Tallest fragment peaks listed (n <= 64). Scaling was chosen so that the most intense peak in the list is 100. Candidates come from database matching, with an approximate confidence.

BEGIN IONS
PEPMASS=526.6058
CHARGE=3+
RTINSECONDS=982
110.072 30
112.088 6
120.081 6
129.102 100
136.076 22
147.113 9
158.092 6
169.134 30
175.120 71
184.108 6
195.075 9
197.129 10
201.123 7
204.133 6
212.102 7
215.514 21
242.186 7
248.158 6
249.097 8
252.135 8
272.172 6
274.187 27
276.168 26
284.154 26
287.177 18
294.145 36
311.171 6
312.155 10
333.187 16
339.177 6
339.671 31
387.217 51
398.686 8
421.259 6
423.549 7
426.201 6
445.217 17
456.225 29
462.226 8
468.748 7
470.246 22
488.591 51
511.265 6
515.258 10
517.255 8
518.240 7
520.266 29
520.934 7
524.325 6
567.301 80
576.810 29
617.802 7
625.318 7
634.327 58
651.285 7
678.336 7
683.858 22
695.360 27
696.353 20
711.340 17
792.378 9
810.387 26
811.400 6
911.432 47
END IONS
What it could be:
1. NPVDLKTDQPHSAR (99%)
Modified residues: none | Molecular formula: C66H108N22O23 | Calculated mass: 1576.7958 Da | Backbone bonds with an ion: 12 of 13 | Protein match: Methyltransferase (FRAAL2957, Q0RLK3) | Taxon: Frankia alni | Precursor neutral mass: 1576.796 Da | Stretches of unproven order: S12-A13
Ion assignments: 110.07: Imm-H, 112.09: Imm-R-17, 158.09: y(1)-17, 169.13: int(PV-28), 175.12: y(1), 184.11: a(2), 195.08: b(2)-17, 197.13: int(PV), 212.10: b(2), 242.19: int(LK), 284.15: y(5)^2, 294.15: b(3)-17, 311.17: b(3), 312.16: int(PVD), 333.19: y(3), 339.18: y(6)-18^2, 339.67: y(6)-17^2, 426.20: b(4), 456.23: y(8)^2, 470.25: y(4), 488.59: y(13)^3, 511.27: y(9)-18^2, 520.27: y(9)^2, 520.93: p-17^3, 567.30: y(5), 576.81: y(10)^2, 625.32: y(11)-18^2, 634.33: y(11)^2, 678.34: y(6)-17, 683.86: y(12)^2, 695.36: y(6), 792.38: y(7)-18, 810.39: y(7), 911.43: y(8)

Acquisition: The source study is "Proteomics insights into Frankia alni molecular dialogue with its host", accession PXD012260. Source species: Frankia alni ACN14a. Proteomic profiling of the nitrogen-fixing actinobacterium Frankia alni ACN14a to define proteins involved in its molecular dialogue with its actinorhizal plant host. Recorded for this sample: strain: ACN14a. Enzyme used for proteolysis: trypsin. Instrument for these spectra: Q Exactive.